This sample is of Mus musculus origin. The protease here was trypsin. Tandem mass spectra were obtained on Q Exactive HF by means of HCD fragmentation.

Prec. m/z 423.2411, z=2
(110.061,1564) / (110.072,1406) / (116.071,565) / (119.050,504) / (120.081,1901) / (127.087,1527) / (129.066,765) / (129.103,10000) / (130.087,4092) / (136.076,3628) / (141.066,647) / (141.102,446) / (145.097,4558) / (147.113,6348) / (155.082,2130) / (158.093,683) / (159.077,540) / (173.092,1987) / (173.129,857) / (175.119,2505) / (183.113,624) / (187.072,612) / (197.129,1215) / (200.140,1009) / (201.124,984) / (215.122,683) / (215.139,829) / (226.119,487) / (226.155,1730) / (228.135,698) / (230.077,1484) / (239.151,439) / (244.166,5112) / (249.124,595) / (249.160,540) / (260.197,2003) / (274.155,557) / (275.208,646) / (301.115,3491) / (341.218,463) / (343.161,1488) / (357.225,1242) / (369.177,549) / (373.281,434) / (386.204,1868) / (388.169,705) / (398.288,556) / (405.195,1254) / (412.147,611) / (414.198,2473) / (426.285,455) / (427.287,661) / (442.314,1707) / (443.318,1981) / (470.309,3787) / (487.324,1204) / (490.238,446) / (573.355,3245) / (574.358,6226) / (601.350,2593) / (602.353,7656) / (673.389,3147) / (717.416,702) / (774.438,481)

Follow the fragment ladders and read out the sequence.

The precursor has m/z 423.2411 and charge 2+, which gives a neutral mass of 844.468 Da.

y ladder (C-terminus first), start = water + proton (19.018):
y1 147.113: +128.095 = K
y2 260.197: +113.084 = L/I
y3 373.281: +113.084 = L/I
y4 487.324: +114.043 = N
y5 602.353: +115.029 = D
y6 673.389: +71.036 = A
y7 774.438: +101.049 = T
Intact peptide (MH+) less the final y ion: 71.04 = A

The match is ATADNLIK (calculated mass 844.465 Da). The steps do not tell L from I, so the letters chosen there are not shown by the ladders.

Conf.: 0.99
Annotation:
ion	m/z
y1	147.11
y2	260.20
y3	373.28
y4	487.32
y4++	244.17
y5	602.35
y6	673.39
y7	774.44
b2	173.09
y1-H2O	129.10
y1-NH3	130.09
b2-H2O	155.08
b3-H2O	226.12
a2	145.10
int ADN	301.12
int NLI	341.22
int DNL	343.16
int ADNL	414.20